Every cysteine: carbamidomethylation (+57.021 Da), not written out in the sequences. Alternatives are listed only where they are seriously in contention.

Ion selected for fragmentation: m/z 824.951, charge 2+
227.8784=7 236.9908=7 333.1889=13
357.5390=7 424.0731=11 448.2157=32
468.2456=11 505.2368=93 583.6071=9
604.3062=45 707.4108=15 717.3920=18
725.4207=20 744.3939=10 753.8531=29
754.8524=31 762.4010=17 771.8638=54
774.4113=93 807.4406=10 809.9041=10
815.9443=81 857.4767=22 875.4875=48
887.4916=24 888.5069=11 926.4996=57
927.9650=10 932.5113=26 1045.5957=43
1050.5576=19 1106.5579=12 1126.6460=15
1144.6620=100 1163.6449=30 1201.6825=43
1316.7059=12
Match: DIASVLYLGIVGDTGR (very strong)
PTMs: none | Intensity explained: 73% | Bond coverage: 9 of 15 | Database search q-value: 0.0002 | Precursor neutral mass: 1647.887 Da | Order not fixed by the main ion series: D1-V5, T14-R16
Peak assignments: y3 at 333.1889, y4 at 448.2157, b5-H2O at 468.2456, y5 at 505.2368, y6 at 604.3062, y7 at 717.3920, b7-H2O at 744.3939, b7 at 762.4010, y8 at 774.4113, prec-H2O++ at 815.9443, b8-H2O at 857.4767, b8 at 875.4875, y9 at 887.4916, b9 at 932.5113, b10 at 1045.5957, y10 at 1050.5576, b11-H2O at 1126.6460, b11 at 1144.6620, y11 at 1163.6449, b12 at 1201.6825, b13 at 1316.7059

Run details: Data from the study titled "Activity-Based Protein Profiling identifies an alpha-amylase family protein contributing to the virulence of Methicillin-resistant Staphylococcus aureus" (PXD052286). Sampled organism(s): Staphylococcus aureus. The sample: strain: USA300 JE2; material: cells; medium: tryptic soy agar with 100 mM MgCl2; time: 24 h growth; extract: streptavidin enrichment of probe-labelled proteins. Enzyme: trypsin. MS/MS on LTQ Orbitrap, fragmentation by CID.